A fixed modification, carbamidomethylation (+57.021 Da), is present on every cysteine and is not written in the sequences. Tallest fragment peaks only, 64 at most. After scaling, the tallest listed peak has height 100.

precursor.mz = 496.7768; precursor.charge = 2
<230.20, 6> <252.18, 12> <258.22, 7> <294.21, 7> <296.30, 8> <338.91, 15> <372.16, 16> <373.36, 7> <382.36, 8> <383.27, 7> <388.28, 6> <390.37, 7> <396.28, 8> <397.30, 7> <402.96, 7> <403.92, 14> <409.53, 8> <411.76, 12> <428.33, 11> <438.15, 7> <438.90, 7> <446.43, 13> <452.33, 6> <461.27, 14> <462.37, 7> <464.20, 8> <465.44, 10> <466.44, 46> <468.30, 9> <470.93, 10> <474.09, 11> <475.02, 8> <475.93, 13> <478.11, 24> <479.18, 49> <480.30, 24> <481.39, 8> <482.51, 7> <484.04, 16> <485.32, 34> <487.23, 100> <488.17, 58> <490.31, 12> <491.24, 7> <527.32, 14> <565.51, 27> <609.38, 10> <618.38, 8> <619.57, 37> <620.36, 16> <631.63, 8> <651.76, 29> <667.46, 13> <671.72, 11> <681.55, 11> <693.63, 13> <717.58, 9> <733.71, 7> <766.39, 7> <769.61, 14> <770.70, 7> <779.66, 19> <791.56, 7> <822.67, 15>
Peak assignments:
mz,ion
296.30,y2
409.53,y3
428.33,b4
466.44,y4
527.32,b5
565.51,y5
693.63,y6
822.67,y7
Best match: VAEQVGIDR[Label:13C(6)] 99%
Error: -0.3 ppm | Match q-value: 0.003 | Protein: Phosphatidylinositol-binding clathrin assembly protein (PICALM, Q13492) | Protein's organism: Homo sapiens | Precursor neutral mass: 991.539 Da | Order not shown by the fragments: V1-A2, D8-R9

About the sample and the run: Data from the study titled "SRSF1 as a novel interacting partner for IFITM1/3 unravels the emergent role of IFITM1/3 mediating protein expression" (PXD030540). Biological source: Homo sapiens. Conditions of this sample: strain: SiHa; material: cell lysate streptavidin pull-down eluate; time: 24 h after transfection; extract: streptavidin affinity purification; silac mix: SBP-IFITM1 pull-down vs SBP-empty vector pull-down. The digest was prepared with trypsin. Setup: LTQ Orbitrap Elite, CID. MS2 resolution: low (0.5 m/z tolerance).